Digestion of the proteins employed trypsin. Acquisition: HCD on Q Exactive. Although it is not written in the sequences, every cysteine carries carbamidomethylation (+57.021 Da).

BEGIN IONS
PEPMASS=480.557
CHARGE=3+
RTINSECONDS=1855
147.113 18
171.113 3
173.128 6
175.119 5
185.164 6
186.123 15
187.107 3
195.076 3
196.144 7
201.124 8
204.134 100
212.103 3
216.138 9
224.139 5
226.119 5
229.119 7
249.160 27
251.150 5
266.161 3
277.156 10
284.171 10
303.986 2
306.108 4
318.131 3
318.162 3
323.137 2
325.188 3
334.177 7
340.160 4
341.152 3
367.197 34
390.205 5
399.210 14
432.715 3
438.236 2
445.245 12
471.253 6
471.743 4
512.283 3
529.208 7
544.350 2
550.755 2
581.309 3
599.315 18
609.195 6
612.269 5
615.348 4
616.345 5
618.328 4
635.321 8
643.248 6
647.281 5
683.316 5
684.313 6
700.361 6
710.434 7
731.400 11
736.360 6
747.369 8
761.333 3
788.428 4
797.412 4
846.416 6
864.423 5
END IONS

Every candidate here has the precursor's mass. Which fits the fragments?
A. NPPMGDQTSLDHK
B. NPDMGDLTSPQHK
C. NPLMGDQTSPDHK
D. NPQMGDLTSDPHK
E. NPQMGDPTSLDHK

E fits best. Tally of matched b and y ions: 7 for A, 4 for B, 5 for C, 9 for D and 12 for E.

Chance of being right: 0.99
Assigned peaks:
147.113,y1
195.076,b2-NH3
212.103,b2
266.161,y2-H2O
284.171,y2
323.137,b3-NH3
340.160,b3
390.205,y7-H2O++
399.210,y7++
512.283,y4
529.208,internal PQMGD
550.755,y10++
581.309,y5-H2O
599.315,y5
643.248,b6
647.281,b12++
700.361,y6
797.412,y7